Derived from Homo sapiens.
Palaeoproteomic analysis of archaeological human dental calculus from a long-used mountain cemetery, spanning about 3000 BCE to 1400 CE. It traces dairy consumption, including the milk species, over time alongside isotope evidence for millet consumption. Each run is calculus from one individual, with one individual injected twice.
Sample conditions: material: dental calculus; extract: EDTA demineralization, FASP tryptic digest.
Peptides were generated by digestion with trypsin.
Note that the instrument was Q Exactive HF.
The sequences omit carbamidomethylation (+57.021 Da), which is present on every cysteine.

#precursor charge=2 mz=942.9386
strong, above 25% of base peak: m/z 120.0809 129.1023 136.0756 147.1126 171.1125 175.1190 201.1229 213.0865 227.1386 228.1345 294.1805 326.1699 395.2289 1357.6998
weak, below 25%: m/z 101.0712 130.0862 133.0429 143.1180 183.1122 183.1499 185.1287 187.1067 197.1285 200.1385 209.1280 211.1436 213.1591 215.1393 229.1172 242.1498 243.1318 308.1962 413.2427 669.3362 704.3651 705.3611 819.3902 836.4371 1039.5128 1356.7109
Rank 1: LGACN(deam)DTLQ(deam)QLM(ox)EVFK 55%; else LGACN(deam)DTLQQ(deam)LM(ox)EVFK 20%
Observed mass: 1883.863 Da
Interpreted peaks (first sequence): 147.11 y1; 294.18 y2; 1039.51 y8; 171.11 b2; 242.15 b3; 129.10 y1-18; 130.09 y1-17; 143.12 a2; 101.07 immonium Q; 120.08 immonium F; 133.04 immonium C(cam)